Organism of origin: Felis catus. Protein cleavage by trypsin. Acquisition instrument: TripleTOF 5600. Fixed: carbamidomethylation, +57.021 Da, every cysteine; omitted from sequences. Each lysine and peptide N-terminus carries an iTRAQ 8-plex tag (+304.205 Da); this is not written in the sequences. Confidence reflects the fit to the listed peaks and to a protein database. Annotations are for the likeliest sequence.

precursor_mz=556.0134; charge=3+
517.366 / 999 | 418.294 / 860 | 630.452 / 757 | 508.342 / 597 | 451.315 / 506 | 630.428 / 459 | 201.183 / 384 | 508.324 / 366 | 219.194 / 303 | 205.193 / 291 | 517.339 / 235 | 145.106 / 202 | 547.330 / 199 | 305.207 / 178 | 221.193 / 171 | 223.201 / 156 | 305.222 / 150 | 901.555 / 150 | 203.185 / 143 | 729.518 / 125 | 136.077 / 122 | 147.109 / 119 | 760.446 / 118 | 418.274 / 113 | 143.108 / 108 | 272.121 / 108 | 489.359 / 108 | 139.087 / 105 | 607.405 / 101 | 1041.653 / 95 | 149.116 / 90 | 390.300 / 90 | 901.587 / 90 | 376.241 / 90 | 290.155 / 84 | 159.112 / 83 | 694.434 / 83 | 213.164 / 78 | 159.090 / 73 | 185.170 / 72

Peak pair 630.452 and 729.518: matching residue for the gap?
gap=99.066; residue=valine (V); residue mass=99.068

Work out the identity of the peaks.
517.366 b2; 418.294 b1; 630.452 b3; 508.342 y2; 451.315 y1; 901.555 b6; 729.518 b4; 272.121 int. VGD; 607.405 y3; 390.300 a1; 694.434 y4

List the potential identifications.
LVLVGDASVGK
P(correct): 0.99

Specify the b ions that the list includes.
b1, b2, b3, b4 and b6.

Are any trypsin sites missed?
No missed sites.